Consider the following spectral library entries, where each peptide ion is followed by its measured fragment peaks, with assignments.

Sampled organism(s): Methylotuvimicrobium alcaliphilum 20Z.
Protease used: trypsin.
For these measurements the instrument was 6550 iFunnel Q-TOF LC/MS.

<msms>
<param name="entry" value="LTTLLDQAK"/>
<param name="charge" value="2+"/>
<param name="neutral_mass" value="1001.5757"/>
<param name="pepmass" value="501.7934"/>
<mass>86.097 215.138 187.123 173.119 788.448 504.262 159.086 483.747 298.173 574.320 505.318 820.419 503.760 185.129 258.109 461.233 157.134 171.113 467.578 484.281 72.080 566.292 74.060 687.399 197.129 492.792 891.450 639.832 486.274 394.730 752.375 70.064 213.156 385.719 334.176 166.086 263.135 421.709 120.081 696.860 805.408 889.496 427.239 769.407 823.408 130.051 469.267 237.122 494.270 346.208 531.283 428.212 449.262 310.175 467.920 227.175 821.432 493.765 129.101 279.132 390.190 235.090 683.816 242.149</mass>
<y>10000 4397 3850 3147 2927 2695 2534 2341 2241 2111 1655 1538 1400 1257 1190 1155 1130 1091 1000 983 969 928 903 901 860 839 837 826 823 807 805 783 755 726 721 717 715 705 688 685 674 671 665 649 630 562 536 536 491 479 457 456 454 453 452 448 447 427 421 419 416 411 406 406</y>
<ion>"imm. L/I" "b2" "" "" "y7" "" "" "" "b3-H2O" "y5" "" "" "" "" "" "y4" "" "" "" "" "" "" "imm. T" "y6" "b2-H2O" "precursor-H2O++" "" "" "" "y7++" "" "" "" "y7-H2O++" "" "" "" "" "" "" "" "y8" "" "" "" "" "" "" "" "y3" "" "internal LDQA" "" "" "" "" "" "" "y1-H2O" "" "" "" "" ""</ion>
</msms>
Est. probability: 99%